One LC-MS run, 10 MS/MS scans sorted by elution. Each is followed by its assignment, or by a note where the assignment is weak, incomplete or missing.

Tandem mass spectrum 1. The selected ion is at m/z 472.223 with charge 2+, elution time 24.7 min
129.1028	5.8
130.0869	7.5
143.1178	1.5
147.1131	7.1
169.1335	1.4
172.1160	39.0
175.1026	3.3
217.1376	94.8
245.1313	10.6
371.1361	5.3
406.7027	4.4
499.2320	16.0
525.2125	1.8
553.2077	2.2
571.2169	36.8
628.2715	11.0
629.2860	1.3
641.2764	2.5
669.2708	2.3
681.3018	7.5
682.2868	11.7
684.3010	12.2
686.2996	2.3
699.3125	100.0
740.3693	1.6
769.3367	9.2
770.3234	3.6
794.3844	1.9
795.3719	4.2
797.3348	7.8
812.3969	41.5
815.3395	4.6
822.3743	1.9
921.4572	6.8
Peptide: MIAEAMQK plus a sodium ion in place of a proton (+21.982 Da), site not determined, probability 90%
Observed mass: 942.431 Da
Assigned peaks:
129.1028	5.8 = y1-H2O
130.0869	7.5 = y1-NH3
143.1178	1.5 = n/a
147.1131	7.1 = y1
169.1335	1.4 = n/a
172.1160	39.0 = n/a
175.1026	3.3 = n/a
217.1376	94.8 = a2
245.1313	10.6 = b2
371.1361	5.3 = n/a
406.7027	4.4 = y7++
499.2320	16.0 = n/a
525.2125	1.8 = n/a
553.2077	2.2 = n/a
571.2169	36.8 = n/a
628.2715	11.0 = y5
629.2860	1.3 = n/a
641.2764	2.5 = a6
669.2708	2.3 = b6
681.3018	7.5 = y6-H2O
682.2868	11.7 = y6-NH3
684.3010	12.2 = n/a
686.2996	2.3 = n/a
699.3125	100.0 = y6
740.3693	1.6 = n/a
769.3367	9.2 = a7
770.3234	3.6 = n/a
794.3844	1.9 = y7-H2O
795.3719	4.2 = y7-NH3
797.3348	7.8 = b7
812.3969	41.5 = y7
815.3395	4.6 = n/a
822.3743	1.9 = n/a
921.4572	6.8 = n/a

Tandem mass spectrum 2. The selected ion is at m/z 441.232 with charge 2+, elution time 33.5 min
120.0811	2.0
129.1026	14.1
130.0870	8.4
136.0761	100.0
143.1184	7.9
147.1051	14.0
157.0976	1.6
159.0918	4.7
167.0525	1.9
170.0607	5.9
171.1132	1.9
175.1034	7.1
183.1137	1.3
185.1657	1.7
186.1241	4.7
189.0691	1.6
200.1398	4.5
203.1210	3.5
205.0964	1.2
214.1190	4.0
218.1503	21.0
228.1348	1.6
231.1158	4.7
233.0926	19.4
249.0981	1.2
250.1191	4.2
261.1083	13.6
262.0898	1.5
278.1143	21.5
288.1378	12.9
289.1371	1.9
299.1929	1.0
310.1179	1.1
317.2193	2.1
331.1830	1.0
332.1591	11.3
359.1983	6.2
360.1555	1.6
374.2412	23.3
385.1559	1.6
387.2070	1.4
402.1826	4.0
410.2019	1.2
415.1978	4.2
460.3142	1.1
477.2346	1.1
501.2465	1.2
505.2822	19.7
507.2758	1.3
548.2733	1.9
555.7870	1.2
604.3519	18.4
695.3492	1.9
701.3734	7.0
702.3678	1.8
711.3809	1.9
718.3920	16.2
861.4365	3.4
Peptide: YNVMGVAK, probability 99%
Mods: none | Calculated monoisotopic mass: 880.4477 Da | Observed mass: 880.449 Da
Assigned peaks:
120.0811	2.0 = n/a
129.1026	14.1 = y1-H2O
130.0870	8.4 = y1-NH3
136.0761	100.0 = Y immonium
143.1184	7.9 = int. VA-CO
147.1051	14.0 = n/a
157.0976	1.6 = int. GV
159.0918	4.7 = n/a
167.0525	1.9 = n/a
170.0607	5.9 = n/a
171.1132	1.9 = int. VA
175.1034	7.1 = n/a
183.1137	1.3 = n/a
185.1657	1.7 = n/a
186.1241	4.7 = int. NV-CO
189.0691	1.6 = int. MG
200.1398	4.5 = y2-H2O
203.1210	3.5 = int. VM-CO
205.0964	1.2 = n/a
214.1190	4.0 = int. NV
218.1503	21.0 = y2
228.1348	1.6 = int. GVA
231.1158	4.7 = int. VM
233.0926	19.4 = n/a
249.0981	1.2 = n/a
250.1191	4.2 = a2
261.1083	13.6 = n/a
262.0898	1.5 = n/a
278.1143	21.5 = b2
288.1378	12.9 = int. VMG
289.1371	1.9 = n/a
299.1929	1.0 = n/a
310.1179	1.1 = n/a
317.2193	2.1 = y3
331.1830	1.0 = n/a
332.1591	11.3 = n/a
359.1983	6.2 = n/a
360.1555	1.6 = b3-NH3
374.2412	23.3 = y4
385.1559	1.6 = n/a
387.2070	1.4 = int. VMGV
402.1826	4.0 = int. NVMG
410.2019	1.2 = n/a
415.1978	4.2 = n/a
460.3142	1.1 = n/a
477.2346	1.1 = n/a
501.2465	1.2 = n/a
505.2822	19.7 = y5
507.2758	1.3 = n/a
548.2733	1.9 = n/a
555.7870	1.2 = n/a
604.3519	18.4 = y6
695.3492	1.9 = n/a
701.3734	7.0 = y7-NH3
702.3678	1.8 = n/a
711.3809	1.9 = n/a
718.3920	16.2 = y7
861.4365	3.4 = n/a

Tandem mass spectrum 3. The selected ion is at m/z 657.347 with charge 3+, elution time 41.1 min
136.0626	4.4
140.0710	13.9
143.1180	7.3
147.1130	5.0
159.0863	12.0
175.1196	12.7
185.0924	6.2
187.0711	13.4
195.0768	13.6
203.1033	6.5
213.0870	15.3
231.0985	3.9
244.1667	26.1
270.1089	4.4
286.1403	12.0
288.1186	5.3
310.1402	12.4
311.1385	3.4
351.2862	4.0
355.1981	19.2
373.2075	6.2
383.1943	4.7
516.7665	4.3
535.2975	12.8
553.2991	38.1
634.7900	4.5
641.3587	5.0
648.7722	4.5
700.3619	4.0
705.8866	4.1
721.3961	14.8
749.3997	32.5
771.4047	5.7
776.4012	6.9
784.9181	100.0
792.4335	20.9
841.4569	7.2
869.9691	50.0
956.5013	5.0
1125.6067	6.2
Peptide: ETGIASERPHVASVFVNR selected as M+1, probability 99%
Mods: none | Calculated monoisotopic mass: 1968.0177 Da | Observed mass: 1969.019 Da (M+1 peak)
Assigned peaks:
136.0626	4.4 = n/a
140.0710	13.9 = n/a
143.1180	7.3 = n/a
147.1130	5.0 = n/a
159.0863	12.0 = n/a
175.1196	12.7 = y1
185.0924	6.2 = n/a
187.0711	13.4 = n/a
195.0768	13.6 = n/a
203.1033	6.5 = a2
213.0870	15.3 = b2-H2O
231.0985	3.9 = b2
244.1667	26.1 = n/a
270.1089	4.4 = b3-H2O
286.1403	12.0 = n/a
288.1186	5.3 = b3
310.1402	12.4 = n/a
311.1385	3.4 = n/a
351.2862	4.0 = n/a
355.1981	19.2 = n/a
373.2075	6.2 = n/a
383.1943	4.7 = b4-H2O
516.7665	4.3 = n/a
535.2975	12.8 = y4
553.2991	38.1 = n/a
634.7900	4.5 = n/a
641.3587	5.0 = y11++
648.7722	4.5 = n/a
700.3619	4.0 = n/a
705.8866	4.1 = y12++
721.3961	14.8 = y6
749.3997	32.5 = y13++
771.4047	5.7 = n/a
776.4012	6.9 = y14-NH3++
784.9181	100.0 = y14++
792.4335	20.9 = y7
841.4569	7.2 = y15++
869.9691	50.0 = y16++
956.5013	5.0 = n/a
1125.6067	6.2 = y10

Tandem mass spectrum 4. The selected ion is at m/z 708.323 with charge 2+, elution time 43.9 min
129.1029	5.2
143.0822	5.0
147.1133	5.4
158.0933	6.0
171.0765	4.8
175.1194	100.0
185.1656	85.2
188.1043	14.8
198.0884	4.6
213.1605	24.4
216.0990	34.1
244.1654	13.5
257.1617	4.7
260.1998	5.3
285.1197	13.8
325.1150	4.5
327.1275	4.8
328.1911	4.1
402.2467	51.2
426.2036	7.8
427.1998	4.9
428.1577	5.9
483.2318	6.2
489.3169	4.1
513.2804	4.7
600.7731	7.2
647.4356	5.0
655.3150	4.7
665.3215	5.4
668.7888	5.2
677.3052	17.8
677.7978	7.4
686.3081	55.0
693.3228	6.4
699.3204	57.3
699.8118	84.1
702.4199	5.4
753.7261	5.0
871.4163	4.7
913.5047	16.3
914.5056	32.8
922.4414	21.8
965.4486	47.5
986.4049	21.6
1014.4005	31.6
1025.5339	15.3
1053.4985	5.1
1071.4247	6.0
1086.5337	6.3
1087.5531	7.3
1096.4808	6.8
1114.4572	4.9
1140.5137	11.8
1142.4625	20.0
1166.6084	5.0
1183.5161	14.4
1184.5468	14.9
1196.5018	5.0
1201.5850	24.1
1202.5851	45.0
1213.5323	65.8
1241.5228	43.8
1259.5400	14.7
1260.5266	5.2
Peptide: NTSMPNAFEGAVR with a sodium ion in place of a proton (+21.982 Da) (unlocalised), probability 25%; something else, probability 75%
Observed mass: 1414.631 Da
Assigned peaks:
129.1029	5.2 = n/a
143.0822	5.0 = n/a
147.1133	5.4 = n/a
158.0933	6.0 = y1-NH3
171.0765	4.8 = n/a
175.1194	100.0 = y1
185.1656	85.2 = n/a
188.1043	14.8 = a2
198.0884	4.6 = b2-H2O
213.1605	24.4 = n/a
216.0990	34.1 = b2
244.1654	13.5 = n/a
257.1617	4.7 = y2-NH3
260.1998	5.3 = n/a
285.1197	13.8 = b3-H2O
325.1150	4.5 = n/a
327.1275	4.8 = n/a
328.1911	4.1 = n/a
402.2467	51.2 = y4
426.2036	7.8 = n/a
427.1998	4.9 = n/a
428.1577	5.9 = n/a
483.2318	6.2 = y9-NH3++
489.3169	4.1 = n/a
513.2804	4.7 = n/a
600.7731	7.2 = y11++
647.4356	5.0 = n/a
655.3150	4.7 = n/a
665.3215	5.4 = n/a
668.7888	5.2 = n/a
677.3052	17.8 = n/a
677.7978	7.4 = n/a
686.3081	55.0 = n/a
693.3228	6.4 = n/a
699.3204	57.3 = p-H2O++
699.8118	84.1 = p-NH3++
702.4199	5.4 = n/a
753.7261	5.0 = n/a
871.4163	4.7 = n/a
913.5047	16.3 = n/a
914.5056	32.8 = n/a
922.4414	21.8 = n/a
965.4486	47.5 = y9-NH3
986.4049	21.6 = a9
1014.4005	31.6 = b9
1025.5339	15.3 = n/a
1053.4985	5.1 = n/a
1071.4247	6.0 = b10
1086.5337	6.3 = n/a
1087.5531	7.3 = n/a
1096.4808	6.8 = y10-NH3
1114.4572	4.9 = a11
1140.5137	11.8 = n/a
1142.4625	20.0 = b11
1166.6084	5.0 = n/a
1183.5161	14.4 = y11-NH3
1184.5468	14.9 = n/a
1196.5018	5.0 = n/a
1201.5850	24.1 = n/a
1202.5851	45.0 = n/a
1213.5323	65.8 = a12
1241.5228	43.8 = b12
1259.5400	14.7 = n/a
1260.5266	5.2 = n/a

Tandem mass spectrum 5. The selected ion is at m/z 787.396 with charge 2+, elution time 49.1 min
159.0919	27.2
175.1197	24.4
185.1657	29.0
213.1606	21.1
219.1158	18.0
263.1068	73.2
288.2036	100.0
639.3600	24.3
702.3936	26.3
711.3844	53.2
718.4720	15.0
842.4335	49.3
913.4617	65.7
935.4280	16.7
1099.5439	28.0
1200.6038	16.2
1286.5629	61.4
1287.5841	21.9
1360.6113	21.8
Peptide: VIC(cam)TWAMGITQHR selected as M+1, probability 99%
Mods: carbamidomethylation on C3 | Calculated monoisotopic mass: 1571.7701 Da | Observed mass: 1572.777 Da (M+1 peak)
Assigned peaks:
159.0919	27.2 = W immonium
175.1197	24.4 = y1
185.1657	29.0 = a2
213.1606	21.1 = b2
219.1158	18.0 = n/a
263.1068	73.2 = n/a
288.2036	100.0 = n/a
639.3600	24.3 = n/a
702.3936	26.3 = n/a
711.3844	53.2 = y6
718.4720	15.0 = n/a
842.4335	49.3 = y7
913.4617	65.7 = y8
935.4280	16.7 = n/a
1099.5439	28.0 = y9
1200.6038	16.2 = y10
1286.5629	61.4 = n/a
1287.5841	21.9 = n/a
1360.6113	21.8 = y11

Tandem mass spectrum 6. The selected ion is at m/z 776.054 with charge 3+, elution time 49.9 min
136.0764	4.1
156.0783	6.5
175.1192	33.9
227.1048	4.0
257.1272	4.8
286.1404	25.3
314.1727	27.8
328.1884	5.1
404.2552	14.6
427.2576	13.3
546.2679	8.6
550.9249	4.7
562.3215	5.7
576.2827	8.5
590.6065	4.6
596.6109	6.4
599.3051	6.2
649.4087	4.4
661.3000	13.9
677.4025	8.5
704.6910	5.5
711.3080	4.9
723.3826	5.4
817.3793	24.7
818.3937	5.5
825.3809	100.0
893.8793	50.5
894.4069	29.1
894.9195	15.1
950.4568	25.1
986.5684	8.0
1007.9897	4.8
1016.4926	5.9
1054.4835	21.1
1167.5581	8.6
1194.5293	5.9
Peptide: VDVLLHPQSADIAQGVDNAADR, carrying a sodium ion in place of a proton (+21.982 Da) at an undetermined site, probability 40%; something else, probability 60%
Observed mass: 2325.140 Da
Assigned peaks:
136.0764	4.1 = n/a
156.0783	6.5 = n/a
175.1192	33.9 = y1
227.1048	4.0 = n/a
257.1272	4.8 = int. AQG
286.1404	25.3 = n/a
314.1727	27.8 = b3
328.1884	5.1 = int. DVL
404.2552	14.6 = n/a
427.2576	13.3 = b4
546.2679	8.6 = y5
550.9249	4.7 = n/a
562.3215	5.7 = n/a
576.2827	8.5 = n/a
590.6065	4.6 = n/a
596.6109	6.4 = n/a
599.3051	6.2 = b11++
649.4087	4.4 = a6
661.3000	13.9 = y6
677.4025	8.5 = b6
704.6910	5.5 = y20+++
711.3080	4.9 = n/a
723.3826	5.4 = n/a
817.3793	24.7 = y8
818.3937	5.5 = n/a
825.3809	100.0 = y16++
893.8793	50.5 = n/a
894.4069	29.1 = n/a
894.9195	15.1 = n/a
950.4568	25.1 = y18++
986.5684	8.0 = n/a
1007.9897	4.8 = n/a
1016.4926	5.9 = y10
1054.4835	21.1 = n/a
1167.5581	8.6 = n/a
1194.5293	5.9 = n/a

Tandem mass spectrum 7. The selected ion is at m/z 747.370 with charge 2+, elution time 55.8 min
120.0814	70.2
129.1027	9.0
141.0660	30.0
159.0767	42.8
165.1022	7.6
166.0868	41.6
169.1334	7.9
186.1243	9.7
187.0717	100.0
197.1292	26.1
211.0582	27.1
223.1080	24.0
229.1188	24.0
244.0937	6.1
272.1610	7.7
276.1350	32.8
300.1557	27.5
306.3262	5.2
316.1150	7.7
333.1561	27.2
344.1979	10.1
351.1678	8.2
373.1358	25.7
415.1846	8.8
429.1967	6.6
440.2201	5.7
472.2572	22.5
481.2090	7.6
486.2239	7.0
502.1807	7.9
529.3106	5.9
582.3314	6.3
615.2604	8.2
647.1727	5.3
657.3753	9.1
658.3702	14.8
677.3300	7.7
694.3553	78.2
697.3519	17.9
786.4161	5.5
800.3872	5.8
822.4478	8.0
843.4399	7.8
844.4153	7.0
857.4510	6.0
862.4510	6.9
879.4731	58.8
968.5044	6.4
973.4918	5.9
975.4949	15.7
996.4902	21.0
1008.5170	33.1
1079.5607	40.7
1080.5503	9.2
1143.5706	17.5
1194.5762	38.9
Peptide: GEIDAEGKPVFQGF, probability 99%
Mods: none | Calculated monoisotopic mass: 1492.7198 Da | Observed mass: 1492.725 Da
Assigned peaks:
120.0814	70.2 = F immonium
129.1027	9.0 = n/a
141.0660	30.0 = n/a
159.0767	42.8 = a2
165.1022	7.6 = n/a
166.0868	41.6 = y1
169.1334	7.9 = int. PV-CO
186.1243	9.7 = int. GK
187.0717	100.0 = b2
197.1292	26.1 = int. PV
211.0582	27.1 = n/a
223.1080	24.0 = y2
229.1188	24.0 = int. ID
244.0937	6.1 = n/a
272.1610	7.7 = a3
276.1350	32.8 = int. FQ
300.1557	27.5 = b3
306.3262	5.2 = n/a
316.1150	7.7 = int. DAE
333.1561	27.2 = y3-H2O
344.1979	10.1 = int. PVF
351.1678	8.2 = y3
373.1358	25.7 = int. DAEG
415.1846	8.8 = b4
429.1967	6.6 = int. EIDA
440.2201	5.7 = b9-H2O++
472.2572	22.5 = int. PVFQ
481.2090	7.6 = y4-NH3
486.2239	7.0 = b5
502.1807	7.9 = n/a
529.3106	5.9 = n/a
582.3314	6.3 = n/a
615.2604	8.2 = b6
647.1727	5.3 = n/a
657.3753	9.1 = n/a
658.3702	14.8 = n/a
677.3300	7.7 = y6-NH3
694.3553	78.2 = y6
697.3519	17.9 = n/a
786.4161	5.5 = n/a
800.3872	5.8 = b8
822.4478	8.0 = y7
843.4399	7.8 = n/a
844.4153	7.0 = n/a
857.4510	6.0 = n/a
862.4510	6.9 = y8-NH3
879.4731	58.8 = y8
968.5044	6.4 = a10
973.4918	5.9 = n/a
975.4949	15.7 = n/a
996.4902	21.0 = b10
1008.5170	33.1 = y9
1079.5607	40.7 = y10
1080.5503	9.2 = n/a
1143.5706	17.5 = b11
1194.5762	38.9 = y11

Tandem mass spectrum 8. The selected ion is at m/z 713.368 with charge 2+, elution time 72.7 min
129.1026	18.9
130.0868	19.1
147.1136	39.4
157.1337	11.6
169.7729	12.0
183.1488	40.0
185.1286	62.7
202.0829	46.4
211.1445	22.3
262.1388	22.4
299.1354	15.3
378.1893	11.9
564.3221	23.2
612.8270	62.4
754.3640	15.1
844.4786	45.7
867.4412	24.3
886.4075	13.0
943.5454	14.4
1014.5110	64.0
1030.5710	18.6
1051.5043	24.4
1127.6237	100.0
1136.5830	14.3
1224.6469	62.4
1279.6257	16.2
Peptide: SNPLFLLDEIDK with a sodium ion in place of a proton (+21.982 Da); the site is not settled, probability 90%
Observed mass: 1424.721 Da
Assigned peaks:
129.1026	18.9 = y1-H2O
130.0868	19.1 = y1-NH3
147.1136	39.4 = y1
157.1337	11.6 = n/a
169.7729	12.0 = n/a
183.1488	40.0 = int. PL-CO
185.1286	62.7 = n/a
202.0829	46.4 = b2
211.1445	22.3 = int. PL
262.1388	22.4 = y2
299.1354	15.3 = b3
378.1893	11.9 = n/a
564.3221	23.2 = n/a
612.8270	62.4 = y10++
754.3640	15.1 = y6
844.4786	45.7 = n/a
867.4412	24.3 = y7
886.4075	13.0 = n/a
943.5454	14.4 = n/a
1014.5110	64.0 = y8
1030.5710	18.6 = n/a
1051.5043	24.4 = b9
1127.6237	100.0 = n/a
1136.5830	14.3 = n/a
1224.6469	62.4 = y10
1279.6257	16.2 = b11

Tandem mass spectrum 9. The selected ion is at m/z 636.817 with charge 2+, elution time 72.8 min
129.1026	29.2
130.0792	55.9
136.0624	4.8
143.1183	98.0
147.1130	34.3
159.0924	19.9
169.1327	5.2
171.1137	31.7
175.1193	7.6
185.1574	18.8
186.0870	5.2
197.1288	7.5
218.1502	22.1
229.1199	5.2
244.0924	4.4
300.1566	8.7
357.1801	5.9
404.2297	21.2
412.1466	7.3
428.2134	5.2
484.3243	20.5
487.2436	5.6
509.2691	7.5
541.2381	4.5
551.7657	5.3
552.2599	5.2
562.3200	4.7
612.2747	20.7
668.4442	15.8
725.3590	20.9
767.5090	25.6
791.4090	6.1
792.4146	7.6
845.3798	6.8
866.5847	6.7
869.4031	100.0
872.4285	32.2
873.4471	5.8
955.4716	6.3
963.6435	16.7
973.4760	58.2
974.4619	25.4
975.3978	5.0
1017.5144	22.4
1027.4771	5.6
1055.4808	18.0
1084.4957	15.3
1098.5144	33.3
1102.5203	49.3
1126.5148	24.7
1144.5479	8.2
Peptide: GLETFLADWAK and a sodium ion in place of a proton (+21.982 Da), position not fixed by the fragments, probability 90%
Observed mass: 1271.619 Da
Assigned peaks:
129.1026	29.2 = y1-H2O
130.0792	55.9 = n/a
136.0624	4.8 = n/a
143.1183	98.0 = a2
147.1130	34.3 = y1
159.0924	19.9 = W immonium
169.1327	5.2 = n/a
171.1137	31.7 = b2
175.1193	7.6 = n/a
185.1574	18.8 = n/a
186.0870	5.2 = n/a
197.1288	7.5 = n/a
218.1502	22.1 = y2
229.1199	5.2 = n/a
244.0924	4.4 = n/a
300.1566	8.7 = b3
357.1801	5.9 = n/a
404.2297	21.2 = y3
412.1466	7.3 = n/a
428.2134	5.2 = n/a
484.3243	20.5 = n/a
487.2436	5.6 = y8++
509.2691	7.5 = n/a
541.2381	4.5 = y4
551.7657	5.3 = y9++
552.2599	5.2 = n/a
562.3200	4.7 = n/a
612.2747	20.7 = y5
668.4442	15.8 = n/a
725.3590	20.9 = y6
767.5090	25.6 = n/a
791.4090	6.1 = n/a
792.4146	7.6 = n/a
845.3798	6.8 = n/a
866.5847	6.7 = n/a
869.4031	100.0 = b8
872.4285	32.2 = y7
873.4471	5.8 = n/a
955.4716	6.3 = y8-H2O
963.6435	16.7 = n/a
973.4760	58.2 = y8
974.4619	25.4 = n/a
975.3978	5.0 = n/a
1017.5144	22.4 = n/a
1027.4771	5.6 = n/a
1055.4808	18.0 = b9
1084.4957	15.3 = n/a
1098.5144	33.3 = n/a
1102.5203	49.3 = y9
1126.5148	24.7 = b10
1144.5479	8.2 = n/a

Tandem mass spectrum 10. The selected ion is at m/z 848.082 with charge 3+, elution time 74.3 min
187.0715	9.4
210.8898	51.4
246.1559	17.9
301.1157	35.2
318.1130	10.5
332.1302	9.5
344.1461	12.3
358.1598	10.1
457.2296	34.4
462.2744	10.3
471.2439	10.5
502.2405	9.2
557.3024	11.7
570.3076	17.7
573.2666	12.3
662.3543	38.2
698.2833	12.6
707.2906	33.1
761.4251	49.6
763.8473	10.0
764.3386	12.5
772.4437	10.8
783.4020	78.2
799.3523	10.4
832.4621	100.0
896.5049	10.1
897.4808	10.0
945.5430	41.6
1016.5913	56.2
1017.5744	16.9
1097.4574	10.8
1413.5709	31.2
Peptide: N(deam)GQVTAC(cam)HDLSDGGLAIAVAEMAIK, probability 85%; something else, probability 15%
Mods: deamidation on N1 and carbamidomethylation on C7 | Calculated monoisotopic mass: 2541.2203 Da | Observed mass: 2541.224 Da
Assigned peaks:
187.0715	9.4 = n/a
210.8898	51.4 = n/a
246.1559	17.9 = n/a
301.1157	35.2 = b3
318.1130	10.5 = n/a
332.1302	9.5 = int. AEM
344.1461	12.3 = n/a
358.1598	10.1 = n/a
457.2296	34.4 = n/a
462.2744	10.3 = y4
471.2439	10.5 = n/a
502.2405	9.2 = n/a
557.3024	11.7 = n/a
570.3076	17.7 = n/a
573.2666	12.3 = n/a
662.3543	38.2 = y6
698.2833	12.6 = b14-H2O++
707.2906	33.1 = b14++
761.4251	49.6 = y7
763.8473	10.0 = n/a
764.3386	12.5 = n/a
772.4437	10.8 = n/a
783.4020	78.2 = n/a
799.3523	10.4 = b16++
832.4621	100.0 = y8
896.5049	10.1 = n/a
897.4808	10.0 = n/a
945.5430	41.6 = y9
1016.5913	56.2 = y10
1017.5744	16.9 = n/a
1097.4574	10.8 = b10
1413.5709	31.2 = b14

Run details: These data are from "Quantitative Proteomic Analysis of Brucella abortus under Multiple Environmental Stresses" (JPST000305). The origin of the sample is Brucella abortus. Sample details: strain: 104-M; material: cells. Proteins were cut into peptides with trypsin. Source instrument: Q Exactive.